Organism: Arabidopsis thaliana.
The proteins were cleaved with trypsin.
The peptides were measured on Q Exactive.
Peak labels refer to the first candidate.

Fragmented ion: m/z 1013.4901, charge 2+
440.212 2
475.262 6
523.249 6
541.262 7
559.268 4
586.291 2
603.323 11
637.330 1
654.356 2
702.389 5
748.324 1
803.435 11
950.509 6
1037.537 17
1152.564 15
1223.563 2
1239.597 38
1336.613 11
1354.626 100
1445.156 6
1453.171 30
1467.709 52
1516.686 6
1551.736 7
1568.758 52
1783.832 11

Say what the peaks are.
y4+ = 475.262 | y5+ +Q = 603.323 | y6+ +V = 702.389 | y7+ +T = 803.435 | y8+ +F = 950.509 | y9+ +S = 1037.537 | y10+ +D = 1152.564 | y11+ +S = 1239.597 | y12+ +D = 1354.626 | y13+ +I = 1467.709 | y14+ +T = 1568.758 | y16+ +SQ = 1783.832 | b5+ = 559.268 | y5-NH3+ = 586.291 | y12-H2O+ = 1336.613 | b4-H2O+ = 440.212 | b5-H2O+ = 541.262

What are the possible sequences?
- EISQTIDSDSFTVQNSVR	almost certain, 99%